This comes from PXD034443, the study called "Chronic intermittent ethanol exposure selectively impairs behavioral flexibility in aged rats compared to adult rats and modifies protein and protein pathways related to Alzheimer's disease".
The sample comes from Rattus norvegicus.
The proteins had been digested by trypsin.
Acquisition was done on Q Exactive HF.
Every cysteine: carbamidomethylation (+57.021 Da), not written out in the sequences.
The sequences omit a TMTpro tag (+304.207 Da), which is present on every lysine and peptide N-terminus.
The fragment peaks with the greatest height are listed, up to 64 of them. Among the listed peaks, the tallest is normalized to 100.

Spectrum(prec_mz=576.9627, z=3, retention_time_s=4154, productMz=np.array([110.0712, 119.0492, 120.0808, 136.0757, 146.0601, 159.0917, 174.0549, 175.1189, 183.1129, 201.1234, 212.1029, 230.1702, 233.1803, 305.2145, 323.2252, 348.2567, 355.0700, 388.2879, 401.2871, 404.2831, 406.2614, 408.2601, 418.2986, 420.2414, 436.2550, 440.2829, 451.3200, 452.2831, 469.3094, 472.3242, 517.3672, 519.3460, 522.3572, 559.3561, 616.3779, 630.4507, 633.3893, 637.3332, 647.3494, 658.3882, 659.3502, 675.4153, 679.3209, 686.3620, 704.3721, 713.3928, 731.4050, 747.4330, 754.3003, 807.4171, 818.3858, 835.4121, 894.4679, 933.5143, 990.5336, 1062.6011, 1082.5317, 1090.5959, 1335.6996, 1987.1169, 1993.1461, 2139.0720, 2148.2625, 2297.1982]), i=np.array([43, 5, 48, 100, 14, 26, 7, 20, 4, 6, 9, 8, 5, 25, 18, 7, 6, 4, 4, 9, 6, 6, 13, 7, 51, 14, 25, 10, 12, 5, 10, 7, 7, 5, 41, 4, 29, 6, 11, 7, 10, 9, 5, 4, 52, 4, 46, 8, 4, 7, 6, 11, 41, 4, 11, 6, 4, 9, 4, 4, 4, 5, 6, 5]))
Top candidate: MPNGMYDGSALIR 99%
PTMs: only the fixed ones; Chemical formula: C68[13C]7H122N18[15N]2O22S2; Error: +0.2 ppm; Bonds covered: 10 of 12; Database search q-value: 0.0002; Species: Rattus norvegicus; Precursor neutral mass: 1727.866 Da; Stretches of unproven order: P2-N3
Annotated peaks:
- y1, 175.12
- y3, 401.29
- y4, 472.32
- y5, 559.36
- y6, 616.38
- y7, 731.41
- y8, 894.47
- y10, 1082.53
- b1, 436.26
- b3, 647.35
- b4, 704.37
- b5, 835.41
- y7-H2O, 713.39
- b4-H2O, 686.36
- b5-NH3, 818.39
- a1, 408.26
- a5, 807.42
- int PN, 212.10
- immonium Y, 136.08
- intact tag, 305.21